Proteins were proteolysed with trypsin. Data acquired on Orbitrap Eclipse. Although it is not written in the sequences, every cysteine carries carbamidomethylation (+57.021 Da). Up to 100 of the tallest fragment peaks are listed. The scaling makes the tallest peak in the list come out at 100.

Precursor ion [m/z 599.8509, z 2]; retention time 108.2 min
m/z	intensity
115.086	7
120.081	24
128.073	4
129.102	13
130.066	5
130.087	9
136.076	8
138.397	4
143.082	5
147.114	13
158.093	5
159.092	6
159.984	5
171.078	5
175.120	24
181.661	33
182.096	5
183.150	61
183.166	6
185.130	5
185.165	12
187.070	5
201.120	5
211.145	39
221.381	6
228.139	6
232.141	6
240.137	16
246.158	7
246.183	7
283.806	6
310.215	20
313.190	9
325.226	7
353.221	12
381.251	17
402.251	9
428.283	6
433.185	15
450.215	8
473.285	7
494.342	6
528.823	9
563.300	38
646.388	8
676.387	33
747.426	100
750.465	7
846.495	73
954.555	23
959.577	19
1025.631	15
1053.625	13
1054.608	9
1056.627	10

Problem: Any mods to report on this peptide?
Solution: Yes. Mods: dioxidation on W9.

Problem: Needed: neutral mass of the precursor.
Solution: 1197.687 Da = 2 × (m/z − 1.00728).

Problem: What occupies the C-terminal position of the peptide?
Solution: R (arginine).

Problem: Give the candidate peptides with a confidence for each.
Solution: AAPLVAILW(diox)GR [high]

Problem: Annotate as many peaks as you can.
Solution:
y6	747.426
y7	846.495
int PL-CO	183.150
int PL	211.145
y4	563.300
y5	676.387
y1	175.120
int PLV	310.215
y8	959.577
int APLV	381.251
b3	240.137
y3-NH3	433.185
b4	353.221
y9	1056.627
y9²⁺	528.823
y3	450.215
a2	115.086
a4	325.226
y2	232.141
int PLVAI	494.342
immonium W	159.092
b2	143.082
y1-NH3	158.093
int AI	185.130

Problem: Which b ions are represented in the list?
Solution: b2, b3 and b4.

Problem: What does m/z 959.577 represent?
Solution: The signal at m/z 959.577 is annotated y8: the last 8 residues (LVAILWGR), charge 1+.